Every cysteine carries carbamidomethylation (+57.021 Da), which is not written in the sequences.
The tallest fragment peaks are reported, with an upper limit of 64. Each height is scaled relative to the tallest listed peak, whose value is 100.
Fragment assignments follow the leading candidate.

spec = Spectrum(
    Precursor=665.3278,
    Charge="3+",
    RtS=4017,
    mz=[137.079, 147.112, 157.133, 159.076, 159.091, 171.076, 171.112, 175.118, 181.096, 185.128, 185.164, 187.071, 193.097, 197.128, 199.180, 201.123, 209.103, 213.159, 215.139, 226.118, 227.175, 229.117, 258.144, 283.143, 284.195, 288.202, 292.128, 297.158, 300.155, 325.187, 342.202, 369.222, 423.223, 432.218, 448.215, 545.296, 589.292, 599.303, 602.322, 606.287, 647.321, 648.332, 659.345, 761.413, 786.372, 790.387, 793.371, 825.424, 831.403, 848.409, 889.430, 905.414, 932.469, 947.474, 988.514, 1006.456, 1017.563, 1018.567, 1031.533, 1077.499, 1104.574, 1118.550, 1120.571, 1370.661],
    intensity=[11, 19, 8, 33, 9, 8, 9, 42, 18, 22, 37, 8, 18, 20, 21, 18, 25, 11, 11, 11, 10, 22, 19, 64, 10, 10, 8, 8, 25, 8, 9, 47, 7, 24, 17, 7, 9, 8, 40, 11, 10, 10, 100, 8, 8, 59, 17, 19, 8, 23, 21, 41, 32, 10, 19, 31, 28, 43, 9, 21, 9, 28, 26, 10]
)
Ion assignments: 659.345 -> y6; 790.387 -> y7; 175.118 -> y1; 905.414 -> y8; 602.322 -> y5; 159.076 -> b2; 1006.456 -> y9; 432.218 -> y3; 1077.499 -> y10; 258.144 -> b3; 988.514 -> b10; 448.215 -> int. VGYQ; 606.287 -> b6; 1370.661 -> y13-H2O; 599.303 -> int. PTLATD; 831.403 -> y15-H2O²⁺; 786.372 -> b8-H2O; 297.158 -> b4-H2O; 545.296 -> y4
Plausible peptides:
1) SAVGYQPTLATDMGGLQER | 99%
Modified residues: none
Theoretical neutral mass: 1992.9575 Da
Share of listed intensity explained: 39%
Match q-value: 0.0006
Protein match: ATP synthase subunit beta (PANT1444_LOCUS20575, A0A7S0I4T9)
Protein positions: 294-312
Peptide ends: one end was not made by the enzyme
Order not shown by the fragments: S1-A2, G4-Q6, P7-L9, Q17-E18

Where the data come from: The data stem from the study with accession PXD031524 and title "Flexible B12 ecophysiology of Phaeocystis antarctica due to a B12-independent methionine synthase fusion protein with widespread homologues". This one is from Phaeocystis antarctica. The proteins underwent trypsin digestion. The peptides were measured on Q Exactive.